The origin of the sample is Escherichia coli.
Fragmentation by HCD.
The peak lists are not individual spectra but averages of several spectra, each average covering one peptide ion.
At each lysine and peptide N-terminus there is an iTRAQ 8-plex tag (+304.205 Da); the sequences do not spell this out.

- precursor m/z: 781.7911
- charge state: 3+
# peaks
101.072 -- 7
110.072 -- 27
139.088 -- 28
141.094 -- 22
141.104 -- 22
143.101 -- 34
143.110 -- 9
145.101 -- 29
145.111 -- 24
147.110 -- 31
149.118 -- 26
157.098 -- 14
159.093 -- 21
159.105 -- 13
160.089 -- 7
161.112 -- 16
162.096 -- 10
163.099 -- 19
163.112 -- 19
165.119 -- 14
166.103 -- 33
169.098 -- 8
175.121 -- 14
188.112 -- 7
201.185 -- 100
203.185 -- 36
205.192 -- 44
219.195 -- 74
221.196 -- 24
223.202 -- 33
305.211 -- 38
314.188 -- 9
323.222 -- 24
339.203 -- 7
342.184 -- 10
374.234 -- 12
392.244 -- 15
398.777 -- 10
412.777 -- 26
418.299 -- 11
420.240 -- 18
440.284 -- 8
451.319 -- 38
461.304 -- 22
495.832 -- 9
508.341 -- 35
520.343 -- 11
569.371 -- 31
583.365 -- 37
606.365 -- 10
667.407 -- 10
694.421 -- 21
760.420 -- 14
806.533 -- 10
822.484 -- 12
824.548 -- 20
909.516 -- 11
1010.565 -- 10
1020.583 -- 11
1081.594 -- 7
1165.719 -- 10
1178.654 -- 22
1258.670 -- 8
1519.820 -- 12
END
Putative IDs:
1) SKPPFPATSGAWGK (confidence 99%)
PTMs: only the fixed ones; Molecular formula: C88[13C]21H171N26[15N]3O27; Calculated mass: 2342.3515 Da; Taxon: Escherichia coli; Order taken from the database: P4-F5, G10-A11
Fragment ions: 305.211: whole tag, 451.319: y1, 583.365: b5 2+, 508.341: y2, 412.777: b2 2+, 1178.654: y9, 461.304: b3 2+, 159.093: Imm-W, 694.421: y3, 824.548: b2, 392.244: b1, 760.420: y12 2+, 1519.820: y12, 822.484: y5, 909.516: y6, 806.533: b2-H2O, 342.184: int. PPF, 1010.565: y7, 667.407: b7 2+, 1165.719: b5, 1081.594: y8, 339.203: y3-NH3 2+